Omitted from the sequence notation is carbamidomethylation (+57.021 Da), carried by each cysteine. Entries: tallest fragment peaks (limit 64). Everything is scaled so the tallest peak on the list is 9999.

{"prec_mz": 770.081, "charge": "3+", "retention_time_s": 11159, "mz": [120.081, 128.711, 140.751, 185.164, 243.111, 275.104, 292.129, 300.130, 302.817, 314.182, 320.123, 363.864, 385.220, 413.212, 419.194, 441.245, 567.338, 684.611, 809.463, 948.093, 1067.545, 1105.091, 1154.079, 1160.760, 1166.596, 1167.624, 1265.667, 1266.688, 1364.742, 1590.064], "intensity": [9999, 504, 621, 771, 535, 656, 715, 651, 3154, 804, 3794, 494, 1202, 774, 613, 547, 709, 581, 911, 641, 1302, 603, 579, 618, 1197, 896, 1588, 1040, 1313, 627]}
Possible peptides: {"DGFVIAGGGGIVVVEELEHALAR": "fairly high"}
Modified residues: none
Elemental formula: C103H166N28O32
Theoretical neutral mass: 2307.2223 Da
Bond coverage: 8 of 22
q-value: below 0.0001
From protein: 3-oxoacyl-[acyl-carrier-protein] synthase 1 (fabB, B4EZG2)
Residues: 225-247
Precursor neutral mass: 2307.221 Da
Peaks accounted for: 567.338 = y5+ | 809.463 = y7+ | 1067.545 = y9+ | 1166.596 = y10+ | 1265.667 = y11+ | 1364.742 = y12+ | 320.123 = b3+ | 419.194 = b4+ | 292.129 = a3+ | 120.081 = imm(F)

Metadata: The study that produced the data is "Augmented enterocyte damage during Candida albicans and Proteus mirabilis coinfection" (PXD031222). Species listed for the study: Candida albicans and Proteus mirabilis HI4320. Digestion: trypsin. Instrument | Q Exactive HF.